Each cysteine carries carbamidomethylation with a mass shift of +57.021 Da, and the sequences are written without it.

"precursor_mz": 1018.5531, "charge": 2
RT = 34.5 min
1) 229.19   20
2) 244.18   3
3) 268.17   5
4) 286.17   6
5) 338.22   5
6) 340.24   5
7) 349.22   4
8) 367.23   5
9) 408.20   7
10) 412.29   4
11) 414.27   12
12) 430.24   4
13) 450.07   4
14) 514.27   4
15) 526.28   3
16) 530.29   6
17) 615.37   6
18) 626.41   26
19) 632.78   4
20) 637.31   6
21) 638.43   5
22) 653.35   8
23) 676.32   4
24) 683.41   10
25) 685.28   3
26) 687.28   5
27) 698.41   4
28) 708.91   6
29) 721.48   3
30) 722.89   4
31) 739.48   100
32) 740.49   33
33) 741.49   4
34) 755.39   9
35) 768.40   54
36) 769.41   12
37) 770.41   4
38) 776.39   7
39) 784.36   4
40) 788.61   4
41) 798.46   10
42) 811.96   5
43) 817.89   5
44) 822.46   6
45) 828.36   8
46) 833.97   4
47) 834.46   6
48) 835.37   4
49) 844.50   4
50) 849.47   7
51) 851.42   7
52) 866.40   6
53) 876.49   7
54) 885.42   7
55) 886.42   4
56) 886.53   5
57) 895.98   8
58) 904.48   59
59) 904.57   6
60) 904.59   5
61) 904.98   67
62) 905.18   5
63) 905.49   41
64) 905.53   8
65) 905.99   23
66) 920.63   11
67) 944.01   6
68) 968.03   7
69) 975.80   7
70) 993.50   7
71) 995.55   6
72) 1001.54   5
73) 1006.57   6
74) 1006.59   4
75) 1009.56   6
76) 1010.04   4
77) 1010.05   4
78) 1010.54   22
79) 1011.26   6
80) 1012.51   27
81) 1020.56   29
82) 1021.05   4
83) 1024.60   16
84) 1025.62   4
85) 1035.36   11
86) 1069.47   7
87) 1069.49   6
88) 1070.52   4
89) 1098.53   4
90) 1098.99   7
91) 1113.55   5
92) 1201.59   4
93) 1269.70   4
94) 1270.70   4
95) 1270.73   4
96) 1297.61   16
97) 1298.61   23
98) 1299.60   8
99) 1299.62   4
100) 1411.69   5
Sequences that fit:
#1 TPSVKIIPSTPFPQEGQPL (99%)
Chemical formula: C94H150N22O28 | Calculated monoisotopic mass: 2035.0990 Da | Error: -3.6 ppm | Intensity explained: 49% | Bond coverage: 9 of 18 | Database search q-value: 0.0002 | From protein: Cell adhesion molecule 2 (CADM2, Q8N3J6) | Organism: Homo sapiens | Observed mass: 2035.092 Da | Residues the ladder does not order: T1-S3, V4-I6, P8-S9, P11-F12, Q14-E15, G16-Q17, P18-L19
Annotated peaks: y2 (229.19) | b3-H2O (268.17) | b3 (286.17) | y3-NH3 (340.24) | b4-H2O (367.23) | y4 (414.27) | y5-NH3 (526.28) | b6 (626.41) | y6-H2O (653.35) | b13^2+ (683.41) | b7-H2O (721.48) | b7 (739.48) | b7 isotope (740.49) | y7 (768.40) | y7 isotope (769.41) | b17^2+ (904.48) | b9-H2O (905.49) | y9-NH3 (995.55) | b10-H2O (1006.57) | prec-NH3^2+ (1010.54) | y9 (1012.51) | b10 (1024.60) | b10 isotope (1025.62) | y10 (1113.55) | y12 (1297.61)

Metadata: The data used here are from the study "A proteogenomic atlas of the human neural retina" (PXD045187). The sample comes from Homo sapiens. Cleavage enzyme: chymotrypsin. Data were collected on timsTOF Pro 2. Fragment m/z values are accurate only to about 0.5.